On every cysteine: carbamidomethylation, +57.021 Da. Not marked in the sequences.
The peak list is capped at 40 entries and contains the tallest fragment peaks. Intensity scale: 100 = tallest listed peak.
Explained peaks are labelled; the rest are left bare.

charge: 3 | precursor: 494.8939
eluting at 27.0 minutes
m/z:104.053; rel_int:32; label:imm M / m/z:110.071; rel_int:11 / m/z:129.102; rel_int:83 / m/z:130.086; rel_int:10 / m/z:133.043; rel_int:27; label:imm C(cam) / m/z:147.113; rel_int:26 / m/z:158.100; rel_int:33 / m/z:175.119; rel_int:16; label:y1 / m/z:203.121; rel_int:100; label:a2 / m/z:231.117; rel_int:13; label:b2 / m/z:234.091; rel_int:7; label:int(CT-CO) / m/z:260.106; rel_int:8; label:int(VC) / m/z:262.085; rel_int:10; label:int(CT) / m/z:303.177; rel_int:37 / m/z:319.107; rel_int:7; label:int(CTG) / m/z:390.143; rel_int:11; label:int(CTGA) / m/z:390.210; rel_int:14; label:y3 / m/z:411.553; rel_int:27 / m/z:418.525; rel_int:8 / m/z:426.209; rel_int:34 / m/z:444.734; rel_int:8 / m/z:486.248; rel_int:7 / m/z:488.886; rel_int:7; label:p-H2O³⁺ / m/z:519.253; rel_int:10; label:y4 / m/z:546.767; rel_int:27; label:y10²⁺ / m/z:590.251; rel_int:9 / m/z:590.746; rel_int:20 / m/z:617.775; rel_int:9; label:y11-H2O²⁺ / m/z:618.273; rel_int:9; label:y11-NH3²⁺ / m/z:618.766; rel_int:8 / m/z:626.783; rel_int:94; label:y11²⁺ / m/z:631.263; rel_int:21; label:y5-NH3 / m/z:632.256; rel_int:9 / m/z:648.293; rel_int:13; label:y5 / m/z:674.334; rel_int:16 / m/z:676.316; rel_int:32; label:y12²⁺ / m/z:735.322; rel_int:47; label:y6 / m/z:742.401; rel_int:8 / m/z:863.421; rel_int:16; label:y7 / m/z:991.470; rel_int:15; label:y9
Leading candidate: MVCTGAKSEEQSR
Assignment confidence: high, 99%
Chemical formula: C57H99N19O23S2; Calculated monoisotopic mass: 1481.6603 Da; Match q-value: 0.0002

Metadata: The study covers Homo sapiens and Mus musculus. Proteolysis was carried out with trypsin. MS instrument: Q Exactive.